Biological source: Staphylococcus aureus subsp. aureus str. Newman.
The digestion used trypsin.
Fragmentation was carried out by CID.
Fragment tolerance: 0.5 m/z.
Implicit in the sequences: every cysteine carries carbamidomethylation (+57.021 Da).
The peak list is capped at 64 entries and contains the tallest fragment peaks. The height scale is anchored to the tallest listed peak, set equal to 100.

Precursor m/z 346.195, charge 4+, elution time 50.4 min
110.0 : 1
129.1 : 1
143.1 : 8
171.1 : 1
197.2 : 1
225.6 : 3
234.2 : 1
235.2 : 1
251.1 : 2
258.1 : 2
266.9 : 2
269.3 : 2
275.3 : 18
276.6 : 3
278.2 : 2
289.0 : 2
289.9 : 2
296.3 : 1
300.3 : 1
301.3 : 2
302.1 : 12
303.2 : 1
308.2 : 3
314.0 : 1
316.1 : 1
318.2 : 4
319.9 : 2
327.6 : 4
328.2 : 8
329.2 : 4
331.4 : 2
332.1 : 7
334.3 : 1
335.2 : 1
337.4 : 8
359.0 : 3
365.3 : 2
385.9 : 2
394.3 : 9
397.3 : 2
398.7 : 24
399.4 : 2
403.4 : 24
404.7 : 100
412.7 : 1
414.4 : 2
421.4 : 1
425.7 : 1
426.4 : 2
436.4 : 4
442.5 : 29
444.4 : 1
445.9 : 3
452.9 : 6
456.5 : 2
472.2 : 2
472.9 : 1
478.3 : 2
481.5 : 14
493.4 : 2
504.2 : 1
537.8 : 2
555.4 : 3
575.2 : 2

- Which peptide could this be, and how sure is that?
  GIHIGVLHGTYSK, 99%

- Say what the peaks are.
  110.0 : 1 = n/a
129.1 : 1 = n/a
143.1 : 8 = a2
171.1 : 1 = n/a
197.2 : 1 = n/a
225.6 : 3 = n/a
234.2 : 1 = n/a
235.2 : 1 = n/a
251.1 : 2 = n/a
258.1 : 2 = n/a
266.9 : 2 = n/a
269.3 : 2 = n/a
275.3 : 18 = n/a
276.6 : 3 = n/a
278.2 : 2 = n/a
289.0 : 2 = n/a
289.9 : 2 = n/a
296.3 : 1 = n/a
300.3 : 1 = n/a
301.3 : 2 = n/a
302.1 : 12 = n/a
303.2 : 1 = n/a
308.2 : 3 = b3
314.0 : 1 = n/a
316.1 : 1 = n/a
318.2 : 4 = n/a
319.9 : 2 = n/a
327.6 : 4 = n/a
328.2 : 8 = n/a
329.2 : 4 = n/a
331.4 : 2 = n/a
332.1 : 7 = n/a
334.3 : 1 = n/a
335.2 : 1 = n/a
337.4 : 8 = n/a
359.0 : 3 = n/a
365.3 : 2 = n/a
385.9 : 2 = n/a
394.3 : 9 = y7-H2O(2+)
397.3 : 2 = n/a
398.7 : 24 = y11-H2O(3+)
399.4 : 2 = n/a
403.4 : 24 = y7(2+)
404.7 : 100 = y11(3+)
412.7 : 1 = n/a
414.4 : 2 = n/a
421.4 : 1 = n/a
425.7 : 1 = n/a
426.4 : 2 = n/a
436.4 : 4 = n/a
442.5 : 29 = y12(3+)
444.4 : 1 = n/a
445.9 : 3 = n/a
452.9 : 6 = y8(2+)
456.5 : 2 = n/a
472.2 : 2 = n/a
472.9 : 1 = n/a
478.3 : 2 = b5
481.5 : 14 = y9(2+)
493.4 : 2 = b10(2+)
504.2 : 1 = n/a
537.8 : 2 = y10(2+)
555.4 : 3 = y5
575.2 : 2 = n/a

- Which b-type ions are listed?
  b3, b5 and b10.

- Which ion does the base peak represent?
  The ion y11(3+) gives the peak at m/z 404.7; it corresponds to the last 11 residues (HIGVLHGTYSK), charge 3+.